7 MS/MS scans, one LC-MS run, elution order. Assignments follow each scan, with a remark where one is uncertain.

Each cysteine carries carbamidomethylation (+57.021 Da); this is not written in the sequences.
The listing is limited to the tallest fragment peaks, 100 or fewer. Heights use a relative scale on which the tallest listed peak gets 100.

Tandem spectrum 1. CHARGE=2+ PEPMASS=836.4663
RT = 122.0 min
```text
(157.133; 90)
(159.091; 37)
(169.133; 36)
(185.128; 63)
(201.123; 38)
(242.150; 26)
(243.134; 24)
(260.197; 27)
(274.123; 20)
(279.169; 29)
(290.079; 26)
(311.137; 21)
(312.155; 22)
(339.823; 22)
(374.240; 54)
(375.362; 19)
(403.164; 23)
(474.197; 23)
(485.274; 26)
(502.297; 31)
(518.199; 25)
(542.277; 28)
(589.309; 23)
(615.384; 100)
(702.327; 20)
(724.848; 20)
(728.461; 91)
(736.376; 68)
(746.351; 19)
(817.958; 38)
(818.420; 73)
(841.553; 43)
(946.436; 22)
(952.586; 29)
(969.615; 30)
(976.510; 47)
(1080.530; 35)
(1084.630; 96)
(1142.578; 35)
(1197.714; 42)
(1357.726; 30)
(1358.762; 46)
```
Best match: ALECLDQLLLQNLK as its M+1 isotope 0.90
Bonds covered: 11 of 13
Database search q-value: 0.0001
Observed mass: 1670.918 Da (M+1 peak)
Order taken from the database: A1-L2, L13-K14
Fragment ions: 157.133 = a2 | 185.128 = b2 | 242.150 = int. QL | 243.134 = int. LE | 260.197 = y2 | 274.123 = int. CL | 290.079 = int. EC | 374.240 = y3 | 403.164 = int. LEC | 474.197 = b4 | 485.274 = y4-NH3 | 502.297 = y4 | 615.384 = y5 | 728.461 = y6 | 841.553 = y7 | 952.586 = y8-NH3 | 969.615 = y8 | 1084.630 = y9 | 1197.714 = y10 | 1357.726 = y11

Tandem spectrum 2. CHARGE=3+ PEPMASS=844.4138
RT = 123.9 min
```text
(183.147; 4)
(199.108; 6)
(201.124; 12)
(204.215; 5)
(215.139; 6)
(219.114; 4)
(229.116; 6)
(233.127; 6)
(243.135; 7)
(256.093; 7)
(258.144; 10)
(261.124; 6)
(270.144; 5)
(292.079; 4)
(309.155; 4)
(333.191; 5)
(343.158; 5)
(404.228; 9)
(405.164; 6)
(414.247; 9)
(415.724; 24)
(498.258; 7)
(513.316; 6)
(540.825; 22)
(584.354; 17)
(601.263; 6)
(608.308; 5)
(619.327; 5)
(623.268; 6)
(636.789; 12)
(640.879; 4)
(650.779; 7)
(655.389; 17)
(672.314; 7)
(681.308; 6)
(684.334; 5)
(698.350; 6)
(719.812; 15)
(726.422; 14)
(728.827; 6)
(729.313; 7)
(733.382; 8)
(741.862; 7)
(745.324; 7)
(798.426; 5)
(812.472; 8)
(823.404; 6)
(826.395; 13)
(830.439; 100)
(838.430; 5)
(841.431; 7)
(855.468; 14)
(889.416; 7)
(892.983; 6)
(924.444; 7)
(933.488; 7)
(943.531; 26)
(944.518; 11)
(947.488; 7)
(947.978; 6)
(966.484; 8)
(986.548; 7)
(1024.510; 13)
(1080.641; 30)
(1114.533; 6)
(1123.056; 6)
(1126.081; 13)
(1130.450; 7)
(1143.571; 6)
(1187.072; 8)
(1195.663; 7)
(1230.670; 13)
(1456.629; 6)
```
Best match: ASDGETWHVM[Oxidation]GLSSLLPSLEAWK as its M+1 isotope 0.80; ASDGETW[Oxidation]HVMGLSSLLPSLEAWK as its M+1 isotope 0.05
These differ only in where the modification sits.
Protein: D-3-phosphoglycerate dehydrogenase (Phgdh, G3HP75)
Taxon: Cricetulus griseus
Observed mass: 2530.220 Da (M+1 peak)
Fragment ions for the leading candidate: 256.093 = b3-H2O | 258.144 = int. GLS | 333.191 = y2 | 404.228 = y3 | 415.724 = y7++ | 498.258 = int. PSLEA | 650.779 = b12++ | 684.334 = int. PSLEAW | 733.382 = y6 | 830.439 = y7 | 943.531 = y8 | 1130.450 = b10 | 1230.670 = y11 | 1456.629 = b14-H2O

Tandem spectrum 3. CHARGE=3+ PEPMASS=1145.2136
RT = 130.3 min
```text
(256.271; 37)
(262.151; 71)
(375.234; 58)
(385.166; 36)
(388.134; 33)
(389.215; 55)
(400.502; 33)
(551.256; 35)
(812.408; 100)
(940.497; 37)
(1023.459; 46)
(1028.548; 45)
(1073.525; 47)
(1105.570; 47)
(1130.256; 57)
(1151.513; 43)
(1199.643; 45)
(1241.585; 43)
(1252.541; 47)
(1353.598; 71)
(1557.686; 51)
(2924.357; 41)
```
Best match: LFQVSTLDAALSGNLSGAEGFTTQEDQEM[Oxidation]LSR as its M+2 isotope 0.85; none of these 0.15
Bonds covered: 8 of 31
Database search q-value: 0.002
Protein: DNA replication licensing factor MCM5 (Mcm5, A0A9J7FTT2)
Taxon: Cricetulus griseus
Observed mass: 3432.619 Da (M+2 peak)
Order taken from the database: L1-Q3, V4-E19, G20-F21, E25-M29, S31-R32
Fragment ions: 262.151 = y2 | 375.234 = y3 | 389.215 = b3 | 1023.459 = y8 | 1028.548 = b10-H2O | 1151.513 = y9 | 1252.541 = y10 | 1353.598 = y11 | 1557.686 = y13

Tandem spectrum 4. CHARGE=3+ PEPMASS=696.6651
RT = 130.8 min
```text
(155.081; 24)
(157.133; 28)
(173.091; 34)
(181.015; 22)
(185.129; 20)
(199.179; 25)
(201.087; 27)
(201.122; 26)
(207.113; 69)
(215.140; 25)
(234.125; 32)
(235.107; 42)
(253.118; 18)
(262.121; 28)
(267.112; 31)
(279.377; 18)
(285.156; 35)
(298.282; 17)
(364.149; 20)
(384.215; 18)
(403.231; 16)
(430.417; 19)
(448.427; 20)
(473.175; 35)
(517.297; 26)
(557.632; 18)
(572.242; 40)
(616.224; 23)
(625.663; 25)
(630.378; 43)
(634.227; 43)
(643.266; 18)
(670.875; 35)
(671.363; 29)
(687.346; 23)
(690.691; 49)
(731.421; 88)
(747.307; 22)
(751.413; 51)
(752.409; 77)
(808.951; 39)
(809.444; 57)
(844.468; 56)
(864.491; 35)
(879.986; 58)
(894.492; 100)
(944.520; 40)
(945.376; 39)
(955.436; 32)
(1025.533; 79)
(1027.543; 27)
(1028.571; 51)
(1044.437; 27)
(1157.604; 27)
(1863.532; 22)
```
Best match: QSSESDIESVMYTIEAVAK as its M+1 isotope 0.90
Bonds covered: 7 of 18
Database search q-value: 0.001
Observed mass: 2086.973 Da (M+1 peak)
Order taken from the database: Q1-D6, E8-V10, E15-K19
Fragment ions: 201.122 = y2-NH3 | 517.297 = y5 | 616.224 = b6-H2O | 630.378 = y6 | 634.227 = b6 | 731.421 = y7 | 747.307 = b7 | 894.492 = y8 | 945.376 = b9-H2O | 1025.533 = y9 | 1044.437 = b10-H2O

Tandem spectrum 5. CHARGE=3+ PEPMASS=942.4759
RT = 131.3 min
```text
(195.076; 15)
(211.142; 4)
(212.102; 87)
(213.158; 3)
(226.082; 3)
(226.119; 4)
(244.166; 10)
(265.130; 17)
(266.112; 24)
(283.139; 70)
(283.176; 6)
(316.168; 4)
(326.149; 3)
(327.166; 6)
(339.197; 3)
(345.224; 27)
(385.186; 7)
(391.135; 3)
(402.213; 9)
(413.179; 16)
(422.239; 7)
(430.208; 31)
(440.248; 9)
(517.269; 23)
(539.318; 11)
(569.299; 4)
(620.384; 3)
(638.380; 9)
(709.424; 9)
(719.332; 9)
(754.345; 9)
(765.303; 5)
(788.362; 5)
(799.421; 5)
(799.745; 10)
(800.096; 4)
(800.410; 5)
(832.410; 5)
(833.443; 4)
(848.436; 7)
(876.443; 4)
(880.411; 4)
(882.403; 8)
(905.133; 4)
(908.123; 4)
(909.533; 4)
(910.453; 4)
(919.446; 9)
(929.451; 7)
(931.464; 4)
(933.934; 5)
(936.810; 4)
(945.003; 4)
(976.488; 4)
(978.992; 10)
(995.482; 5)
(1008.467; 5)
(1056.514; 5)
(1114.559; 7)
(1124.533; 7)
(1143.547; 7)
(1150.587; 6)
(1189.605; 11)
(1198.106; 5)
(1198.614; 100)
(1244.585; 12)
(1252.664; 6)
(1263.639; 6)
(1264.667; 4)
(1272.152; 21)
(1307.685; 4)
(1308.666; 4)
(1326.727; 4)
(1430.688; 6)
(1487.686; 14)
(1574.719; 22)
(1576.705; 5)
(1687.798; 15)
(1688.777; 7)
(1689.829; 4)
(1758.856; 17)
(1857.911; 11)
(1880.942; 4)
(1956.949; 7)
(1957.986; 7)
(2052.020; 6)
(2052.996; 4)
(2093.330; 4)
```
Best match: NPAFPAGTIVVALSGWTSHSISDGN[Deamidated]GLR 0.98
Bonds covered: 18 of 27
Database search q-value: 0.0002
Observed mass: 2824.406 Da
Order taken from the database: N1-P2, P5-A6, G7-I9, G15-W16, S22-D23, G24-N25, G26-R28
Fragment ions: 195.076 = b2-NH3 | 212.102 = b2 | 213.158 = int. IV | 226.119 = int. PAG | 265.130 = b3-H2O | 266.112 = b3-NH3 | 283.139 = b3 | 316.168 = int. PAF | 327.166 = int. PAGT | 345.224 = y3 | 402.213 = a4 | 413.179 = b4-NH3 | 430.208 = b4 | 440.248 = int. PAGTI | 517.269 = y5 | 539.318 = int. PAGTIV | 719.332 = y7 | 832.410 = y8 | 848.436 = y25+++ | 919.446 = y9 | 929.451 = y18++ | 936.810 = parent-NH3+++ | 945.003 = b19-H2O++ | 978.992 = y19++ | 1056.514 = y10 | 1114.559 = y22++ | 1143.547 = y11 | 1189.605 = y24-H2O++ | 1198.614 = y24++ | 1244.585 = y12 | 1263.639 = y25-NH3++ | 1272.152 = y25++ | 1307.685 = y26++ | 1487.686 = y14 | 1574.719 = y15 | 1687.798 = y16 | 1758.856 = y17 | 1857.911 = y18 | 1956.949 = y19 | 2052.020 = y20-H2O

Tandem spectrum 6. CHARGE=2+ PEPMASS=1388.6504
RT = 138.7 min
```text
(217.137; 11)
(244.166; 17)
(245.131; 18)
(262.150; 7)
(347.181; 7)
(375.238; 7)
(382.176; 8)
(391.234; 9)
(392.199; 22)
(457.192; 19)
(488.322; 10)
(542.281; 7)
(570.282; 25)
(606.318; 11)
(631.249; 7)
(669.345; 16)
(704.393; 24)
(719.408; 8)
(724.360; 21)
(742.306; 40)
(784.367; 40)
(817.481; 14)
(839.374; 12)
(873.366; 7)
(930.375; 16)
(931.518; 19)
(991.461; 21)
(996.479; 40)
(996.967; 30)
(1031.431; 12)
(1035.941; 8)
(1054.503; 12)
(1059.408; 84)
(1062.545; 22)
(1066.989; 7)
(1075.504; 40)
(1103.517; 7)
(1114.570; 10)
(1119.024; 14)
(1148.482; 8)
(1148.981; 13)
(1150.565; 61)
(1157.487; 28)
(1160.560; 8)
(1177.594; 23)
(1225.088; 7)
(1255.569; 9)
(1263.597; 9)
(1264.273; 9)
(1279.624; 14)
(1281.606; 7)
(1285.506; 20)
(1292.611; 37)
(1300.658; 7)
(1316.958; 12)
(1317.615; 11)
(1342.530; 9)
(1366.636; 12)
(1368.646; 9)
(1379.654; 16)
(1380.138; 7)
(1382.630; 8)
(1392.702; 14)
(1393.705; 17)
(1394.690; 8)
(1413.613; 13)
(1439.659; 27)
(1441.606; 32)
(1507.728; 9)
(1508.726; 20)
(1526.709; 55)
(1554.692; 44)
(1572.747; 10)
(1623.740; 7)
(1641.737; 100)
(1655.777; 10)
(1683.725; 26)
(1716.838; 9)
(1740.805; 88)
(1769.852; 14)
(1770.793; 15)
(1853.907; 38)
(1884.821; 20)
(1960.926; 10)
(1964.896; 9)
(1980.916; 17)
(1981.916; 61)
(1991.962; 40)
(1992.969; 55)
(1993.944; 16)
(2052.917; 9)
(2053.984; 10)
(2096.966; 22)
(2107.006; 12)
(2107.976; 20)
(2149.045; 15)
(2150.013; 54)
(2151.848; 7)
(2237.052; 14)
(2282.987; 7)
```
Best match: MLFFSPAPDN[Deamidated]FDLEPTLDSFDLSR as its M+1 isotope 0.90
Bonds covered: 16 of 23
Observed mass: 2775.286 Da (M+1 peak)
Order taken from the database: M1-L2, N10-F11, P15-L17, S19-D21, S23-R24
Fragment ions: 217.137 = a2 | 245.131 = b2 | 262.150 = y2 | 375.238 = y3 | 382.176 = int. FFS | 392.199 = b3 | 724.360 = y6 | 839.374 = y7 | 991.461 = y17++ | 1066.989 = y19-NH3++ | 1075.504 = y19++ | 1119.024 = y20++ | 1150.565 = y10 | 1279.624 = y11 | 1379.654 = parent-NH3++ | 1392.702 = y12 | 1393.705 = y12 iso1 | 1507.728 = y13 | 1508.726 = y13 iso1 | 1769.852 = y15 | 1884.821 = y16 | 1964.896 = y17-NH3 | 1981.916 = y17 | 2052.917 = y18 | 2150.013 = y19 | 2237.052 = y20

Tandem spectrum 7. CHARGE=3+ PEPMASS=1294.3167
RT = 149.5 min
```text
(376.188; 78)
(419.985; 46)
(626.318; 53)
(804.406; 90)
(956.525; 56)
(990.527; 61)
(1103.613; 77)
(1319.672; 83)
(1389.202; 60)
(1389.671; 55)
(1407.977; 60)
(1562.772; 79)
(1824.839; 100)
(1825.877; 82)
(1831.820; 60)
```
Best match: EVFVPFSALLPMVSPNDLVFDGWDISSLNLAEAMR as its M+1 isotope 0.55; EVFVPFSALLPMVSPN[Deamidated]DLVFDGWDISSLNLAEAMR 0.05; none of these 0.40
Deamidation and a 13C precursor both add about 1 Da.
Observed mass: 3879.928 Da (M+1 peak)
Fragment ions for the leading candidate: 376.188 = b3 | 804.406 = y7 | 990.527 = b9 | 1103.613 = b10 | 1319.672 = y12 | 1562.772 = y14 | 1824.839 = y16

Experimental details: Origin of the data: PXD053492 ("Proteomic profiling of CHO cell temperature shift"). Origin (species): Cricetulus griseus. Experimental condition: strain: CHO-K1 (monoclonal antibody producing); material: cells; medium: SFM-II; treatment: 37 °C (no shift). Enzyme: trypsin. For these measurements the instrument was Orbitrap Eclipse and fragmentation was done by HCD.